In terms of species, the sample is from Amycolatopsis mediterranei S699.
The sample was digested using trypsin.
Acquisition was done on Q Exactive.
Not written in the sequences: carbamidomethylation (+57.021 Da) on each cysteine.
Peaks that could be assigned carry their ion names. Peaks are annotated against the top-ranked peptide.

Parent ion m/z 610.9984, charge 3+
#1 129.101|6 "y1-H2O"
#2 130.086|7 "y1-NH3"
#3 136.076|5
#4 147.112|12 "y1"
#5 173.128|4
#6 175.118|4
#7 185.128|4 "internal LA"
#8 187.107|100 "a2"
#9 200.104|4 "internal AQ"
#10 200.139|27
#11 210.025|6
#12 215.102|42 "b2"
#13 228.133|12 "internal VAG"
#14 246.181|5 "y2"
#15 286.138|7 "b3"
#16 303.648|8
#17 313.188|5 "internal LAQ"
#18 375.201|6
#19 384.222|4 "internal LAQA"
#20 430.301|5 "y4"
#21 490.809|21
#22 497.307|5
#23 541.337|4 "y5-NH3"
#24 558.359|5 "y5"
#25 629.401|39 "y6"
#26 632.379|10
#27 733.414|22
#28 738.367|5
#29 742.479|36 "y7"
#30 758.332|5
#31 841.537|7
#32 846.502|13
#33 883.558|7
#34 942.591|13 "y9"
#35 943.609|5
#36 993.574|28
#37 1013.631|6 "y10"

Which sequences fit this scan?
DVAGDGTTTATVLAQALVK (99%)

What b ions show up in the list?
b2 and b3.

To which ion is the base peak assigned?
m/z: 187.107 | Ion: a2 | Description: the first 2 residues (DV), charge 1+, minus CO

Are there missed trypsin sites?
It has none.